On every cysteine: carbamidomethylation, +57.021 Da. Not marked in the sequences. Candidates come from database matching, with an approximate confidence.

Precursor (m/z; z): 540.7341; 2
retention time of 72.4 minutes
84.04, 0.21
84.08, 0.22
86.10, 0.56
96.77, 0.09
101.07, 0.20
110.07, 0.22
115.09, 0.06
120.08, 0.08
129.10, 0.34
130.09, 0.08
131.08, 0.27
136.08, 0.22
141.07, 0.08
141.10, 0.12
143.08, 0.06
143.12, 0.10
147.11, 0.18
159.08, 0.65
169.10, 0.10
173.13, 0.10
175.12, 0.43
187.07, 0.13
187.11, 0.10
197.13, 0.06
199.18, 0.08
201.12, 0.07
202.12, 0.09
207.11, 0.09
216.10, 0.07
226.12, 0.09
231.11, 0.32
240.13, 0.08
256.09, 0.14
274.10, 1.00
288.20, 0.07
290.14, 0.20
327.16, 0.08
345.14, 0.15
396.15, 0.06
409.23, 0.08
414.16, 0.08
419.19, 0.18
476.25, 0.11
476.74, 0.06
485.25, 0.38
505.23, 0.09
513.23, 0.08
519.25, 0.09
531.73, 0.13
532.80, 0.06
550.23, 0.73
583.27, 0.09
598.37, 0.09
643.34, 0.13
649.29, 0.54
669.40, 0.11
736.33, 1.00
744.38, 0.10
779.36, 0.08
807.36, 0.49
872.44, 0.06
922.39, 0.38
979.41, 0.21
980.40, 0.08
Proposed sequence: TGDASVMEDR - 99%
Mods: none
Elemental formula: C41H69N13O19S
Precursor mass error: -1.6 ppm
Measured neutral mass: 1079.454 Da
Specificity: one end was not made by the enzyme
Annotated peaks: Imm-E-H2O = 84.04; a2 = 131.08; b2-H2O = 141.07; b2 = 159.08; internal SV-H2O = 169.10; y1 = 175.12; internal DA = 187.07; internal SV = 187.11; b3-H2O = 256.09; b3 = 274.10; y2 = 290.14; b4 = 345.14; b5-H2O = 414.16; y3 = 419.19; b6-H2O = 513.23; prec-H2O++ = 531.73; y4 = 550.23; y5 = 649.29; y6 = 736.33; y7 = 807.36; y8 = 922.39; y9 = 979.41

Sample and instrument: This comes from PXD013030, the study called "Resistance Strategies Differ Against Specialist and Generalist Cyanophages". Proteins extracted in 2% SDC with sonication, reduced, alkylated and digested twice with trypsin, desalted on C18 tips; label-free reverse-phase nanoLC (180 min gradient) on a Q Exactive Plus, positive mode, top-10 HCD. Sample conditions: organism: Synechococcus; treatment: cyanophage infection. Proteins were digested with trypsin. Ion dissociation was performed by HCD.